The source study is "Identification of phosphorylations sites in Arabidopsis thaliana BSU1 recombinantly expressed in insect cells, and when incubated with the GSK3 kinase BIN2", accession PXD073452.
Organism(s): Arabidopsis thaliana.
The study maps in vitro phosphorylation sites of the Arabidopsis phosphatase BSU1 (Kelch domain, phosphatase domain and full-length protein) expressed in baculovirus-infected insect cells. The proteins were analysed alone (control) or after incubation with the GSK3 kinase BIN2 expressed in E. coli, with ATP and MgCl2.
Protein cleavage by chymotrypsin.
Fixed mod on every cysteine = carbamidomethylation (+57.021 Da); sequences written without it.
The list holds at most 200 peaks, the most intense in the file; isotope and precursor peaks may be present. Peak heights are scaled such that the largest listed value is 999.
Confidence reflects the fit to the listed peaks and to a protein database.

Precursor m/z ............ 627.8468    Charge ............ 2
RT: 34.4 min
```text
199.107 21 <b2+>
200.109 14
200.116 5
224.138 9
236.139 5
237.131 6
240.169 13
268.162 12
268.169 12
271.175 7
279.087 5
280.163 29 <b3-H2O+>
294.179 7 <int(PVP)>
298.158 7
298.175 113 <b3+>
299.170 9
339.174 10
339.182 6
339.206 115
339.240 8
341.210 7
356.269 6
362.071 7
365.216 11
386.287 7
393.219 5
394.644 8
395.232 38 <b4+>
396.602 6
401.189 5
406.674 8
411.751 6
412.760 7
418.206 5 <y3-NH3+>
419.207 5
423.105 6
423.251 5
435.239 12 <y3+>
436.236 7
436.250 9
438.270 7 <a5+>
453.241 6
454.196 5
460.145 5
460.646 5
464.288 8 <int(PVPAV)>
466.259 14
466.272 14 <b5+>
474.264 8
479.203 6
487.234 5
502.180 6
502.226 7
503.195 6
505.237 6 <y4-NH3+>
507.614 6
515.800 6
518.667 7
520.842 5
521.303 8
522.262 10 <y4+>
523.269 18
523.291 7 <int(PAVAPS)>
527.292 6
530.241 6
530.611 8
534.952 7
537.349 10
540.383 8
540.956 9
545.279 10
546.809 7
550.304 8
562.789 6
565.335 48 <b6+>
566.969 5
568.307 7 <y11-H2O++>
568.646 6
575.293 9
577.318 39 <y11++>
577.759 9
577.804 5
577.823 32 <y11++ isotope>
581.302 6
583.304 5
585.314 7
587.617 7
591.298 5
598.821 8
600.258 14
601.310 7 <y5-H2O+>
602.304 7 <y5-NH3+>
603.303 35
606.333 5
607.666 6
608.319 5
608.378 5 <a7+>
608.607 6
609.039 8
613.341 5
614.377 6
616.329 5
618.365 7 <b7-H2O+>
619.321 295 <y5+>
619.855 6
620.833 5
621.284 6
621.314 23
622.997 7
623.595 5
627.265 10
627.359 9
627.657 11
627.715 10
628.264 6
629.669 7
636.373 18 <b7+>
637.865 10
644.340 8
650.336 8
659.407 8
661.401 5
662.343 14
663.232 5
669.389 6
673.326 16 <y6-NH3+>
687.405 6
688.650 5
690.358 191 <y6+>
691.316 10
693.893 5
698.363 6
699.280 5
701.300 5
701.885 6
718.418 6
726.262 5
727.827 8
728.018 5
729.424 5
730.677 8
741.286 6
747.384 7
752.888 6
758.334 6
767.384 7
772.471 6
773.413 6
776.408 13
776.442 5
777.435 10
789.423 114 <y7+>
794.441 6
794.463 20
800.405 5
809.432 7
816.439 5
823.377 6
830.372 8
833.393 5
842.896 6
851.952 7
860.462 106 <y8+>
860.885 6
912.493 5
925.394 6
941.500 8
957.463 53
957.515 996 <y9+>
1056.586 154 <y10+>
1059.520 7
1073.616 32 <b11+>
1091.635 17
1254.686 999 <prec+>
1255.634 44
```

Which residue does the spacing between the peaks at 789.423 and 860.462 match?
They sit 71.039 apart, and that matches alanine (A) (residue mass 71.037).

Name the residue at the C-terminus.
Y, tyrosine.

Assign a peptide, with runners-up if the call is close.
TPVPAVAPSPRY
Assignment confidence: 0.99

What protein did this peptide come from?
Serine/threonine-protein phosphatase BSU1 (BSU1, Q9LR78), residues 243 to 254; number of other genes with the same peptide: 2.